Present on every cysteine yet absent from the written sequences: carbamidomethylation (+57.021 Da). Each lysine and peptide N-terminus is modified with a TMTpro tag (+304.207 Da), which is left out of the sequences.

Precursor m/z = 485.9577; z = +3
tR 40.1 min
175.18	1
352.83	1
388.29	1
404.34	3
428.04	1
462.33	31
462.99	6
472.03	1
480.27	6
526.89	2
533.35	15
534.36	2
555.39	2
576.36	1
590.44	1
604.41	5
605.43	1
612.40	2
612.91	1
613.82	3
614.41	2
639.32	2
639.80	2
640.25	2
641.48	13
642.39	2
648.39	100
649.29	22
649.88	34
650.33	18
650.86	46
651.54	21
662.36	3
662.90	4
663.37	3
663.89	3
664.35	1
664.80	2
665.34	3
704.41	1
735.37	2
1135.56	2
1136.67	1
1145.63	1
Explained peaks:
- y5^2, 462.33
- b1 +V, 404.34
- b2 +E, 533.35
- b3 +A, 604.41
- b6^2 +MNK, 641.48
- precursor-H2O^3, 480.27
- b2 13C, 534.36
- b3 13C, 605.43
Proposed sequence: VEAMNKR
How sure: confident, 99%
Elemental formula: C50[13C]14H112N14[15N]4O17S | Calculated mass: 1454.8525 Da | Error: -0.8 ppm | Explained intensity: 20% | Cleavages seen: 4 of 6 | Taxon: Homo sapiens | Measured neutral mass: 1454.851 Da

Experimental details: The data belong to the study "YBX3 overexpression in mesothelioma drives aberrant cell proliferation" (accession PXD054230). Origin (species): Homo sapiens. Enzymatic digestion was performed using trypsin. Instrument: Orbitrap Fusion Lumos, CID. MS2 resolution: low (0.5 m/z tolerance).